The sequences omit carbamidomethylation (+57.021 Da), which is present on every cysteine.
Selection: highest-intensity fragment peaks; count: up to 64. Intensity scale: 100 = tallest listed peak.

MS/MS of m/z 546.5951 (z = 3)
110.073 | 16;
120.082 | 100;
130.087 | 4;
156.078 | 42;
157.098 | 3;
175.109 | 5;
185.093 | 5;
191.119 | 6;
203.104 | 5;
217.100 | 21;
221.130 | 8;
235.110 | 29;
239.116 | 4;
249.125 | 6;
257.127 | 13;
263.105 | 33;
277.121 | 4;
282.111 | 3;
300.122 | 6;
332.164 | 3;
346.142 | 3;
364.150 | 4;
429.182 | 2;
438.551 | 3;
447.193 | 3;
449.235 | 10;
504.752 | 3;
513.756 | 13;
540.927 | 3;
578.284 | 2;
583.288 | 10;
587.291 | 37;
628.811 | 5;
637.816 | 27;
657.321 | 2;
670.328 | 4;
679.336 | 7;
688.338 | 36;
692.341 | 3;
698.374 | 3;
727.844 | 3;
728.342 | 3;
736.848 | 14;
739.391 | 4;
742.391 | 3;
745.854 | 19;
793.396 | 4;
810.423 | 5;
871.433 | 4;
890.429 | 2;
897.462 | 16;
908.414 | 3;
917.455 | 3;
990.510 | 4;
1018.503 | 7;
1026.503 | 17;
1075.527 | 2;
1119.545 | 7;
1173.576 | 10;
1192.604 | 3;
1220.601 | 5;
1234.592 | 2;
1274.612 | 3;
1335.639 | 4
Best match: FDTTFESARPTQTH (prob. 0.99)
Explained intensity: 81% | Bonds covered: 11 of 13 | Organism: Homo sapiens | Measured neutral mass: 1636.763 Da
Fragment assignments: 110.073 imm H, 120.082 imm F, 156.078 y1, 175.109 int(TT-CO), 185.093 int(TT-H2O), 203.104 int(TT), 221.130 int(TF-CO), 235.110 a2, 239.116 y2-H2O, 249.125 int(TF), 257.127 y2, 263.105 b2, 277.121 int(FE), 346.142 b3-H2O, 364.150 b3, 447.193 b4-H2O, 449.235 y8^2+, 504.752 y9-H2O^2+, 513.756 y9^2+, 578.284 y10-H2O^2+, 583.288 y5, 587.291 y10^2+, 628.811 y11-H2O^2+, 637.816 y11^2+, 679.336 y12-H2O^2+, 688.338 y12^2+, 736.848 y13-H2O^2+, 739.391 y6, 745.854 y13^2+, 793.396 y7-NH3, 810.423 y7, 897.462 y8, 1026.503 y9, 1173.576 y10, 1274.612 y11

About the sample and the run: The material is from Homo sapiens. Spectra were acquired by HCD fragmentation.